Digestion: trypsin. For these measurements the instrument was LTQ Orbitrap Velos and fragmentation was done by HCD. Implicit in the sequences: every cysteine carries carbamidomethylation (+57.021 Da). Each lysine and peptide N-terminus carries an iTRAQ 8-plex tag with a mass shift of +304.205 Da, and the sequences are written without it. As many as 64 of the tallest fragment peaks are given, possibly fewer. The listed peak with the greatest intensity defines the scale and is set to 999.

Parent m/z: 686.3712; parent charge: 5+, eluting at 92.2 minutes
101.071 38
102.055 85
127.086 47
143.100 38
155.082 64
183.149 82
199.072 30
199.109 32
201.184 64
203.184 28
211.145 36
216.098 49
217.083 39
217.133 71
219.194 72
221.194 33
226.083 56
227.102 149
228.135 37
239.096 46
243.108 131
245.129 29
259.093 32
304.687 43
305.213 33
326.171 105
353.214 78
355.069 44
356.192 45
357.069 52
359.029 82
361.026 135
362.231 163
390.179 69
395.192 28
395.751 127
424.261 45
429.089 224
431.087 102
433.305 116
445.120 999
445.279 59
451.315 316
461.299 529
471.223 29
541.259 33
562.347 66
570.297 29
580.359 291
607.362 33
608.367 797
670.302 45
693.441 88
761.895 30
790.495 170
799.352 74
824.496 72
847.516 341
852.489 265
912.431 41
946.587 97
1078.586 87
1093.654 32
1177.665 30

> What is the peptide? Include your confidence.
GVFPFPEVSQEELSEINQFVGPLEK [almost certain, 99%]

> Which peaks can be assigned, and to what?
* 101.071 = Imm-Q
* 102.055 = Imm-E
* 127.086 = int GP-28
* 155.082 = int GP
* 183.149 = int PL-28
* 199.072 = int SE-18
* 199.109 = int PE-28
* 211.145 = int PL
* 216.098 = int SQ
* 217.083 = int SE
* 217.133 = int FP-28
* 227.102 = int PE
* 228.135 = int IN
* 243.108 = int NQ
* 245.129 = int FP
* 259.093 = int EE
* 305.213 = whole tag
* 326.171 = int PEV
* 356.192 = int INQ
* 362.231 = b1
* 390.179 = int NQF
* 395.751 = y4^2
* 424.261 = y5^2
* 433.305 = a2
* 451.315 = y1
* 461.299 = b2
* 471.223 = int PFPE
* 541.259 = int PEVSQ
* 562.347 = y2-18
* 570.297 = int PFPEV
* 580.359 = y2
* 608.367 = b3
* 670.302 = int PEVSQE
* 693.441 = y3
* 790.495 = y4
* 824.496 = a5
* 847.516 = y5
* 852.489 = b5
* 946.587 = y6
* 1078.586 = b7
* 1093.654 = y7
* 1177.665 = b8